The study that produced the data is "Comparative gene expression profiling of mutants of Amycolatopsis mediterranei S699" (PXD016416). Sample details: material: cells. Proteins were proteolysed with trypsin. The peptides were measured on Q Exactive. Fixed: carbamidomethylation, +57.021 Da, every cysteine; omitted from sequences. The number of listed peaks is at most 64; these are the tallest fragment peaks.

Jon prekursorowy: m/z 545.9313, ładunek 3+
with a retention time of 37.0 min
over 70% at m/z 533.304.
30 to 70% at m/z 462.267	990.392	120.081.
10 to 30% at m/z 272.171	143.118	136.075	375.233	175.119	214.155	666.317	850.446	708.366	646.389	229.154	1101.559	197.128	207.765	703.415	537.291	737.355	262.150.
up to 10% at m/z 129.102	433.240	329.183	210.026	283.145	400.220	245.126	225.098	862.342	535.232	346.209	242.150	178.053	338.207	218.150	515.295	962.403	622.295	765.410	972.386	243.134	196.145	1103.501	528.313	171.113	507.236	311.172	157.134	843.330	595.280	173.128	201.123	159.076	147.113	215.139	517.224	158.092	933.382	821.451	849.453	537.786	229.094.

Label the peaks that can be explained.
175.12 y1; 262.15 y2; 375.23 y3; 462.27 y4; 533.30 y5; 646.39 y6; 703.42 y7; 1101.56 y11; 535.23 b4; 862.34 b7; 933.38 b8; 990.39 b9; 1103.50 b10; 158.09 y1-NH3; 245.13 y2-NH3; 515.30 y5-H2O; 517.22 b4-H2O; 972.39 b9-H2O; 283.15 a2; 507.24 a4; 962.40 a9; 143.12 internal-GI-CO; 159.08 internal-AS; 171.11 internal-GI; 173.13 internal-SL-CO; 201.12 internal-SL; 225.10 internal-SH; 242.15 internal-AGI; 329.18 internal-GIAS; 120.08 Imm-F; 136.08 Imm-Y

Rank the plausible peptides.
FYSHPDDAGIASLSR
Match confidence: 0.99

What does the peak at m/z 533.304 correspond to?
Peak at m/z 533.304, assigned y5: the last 5 residues (ASLSR), charge 1+.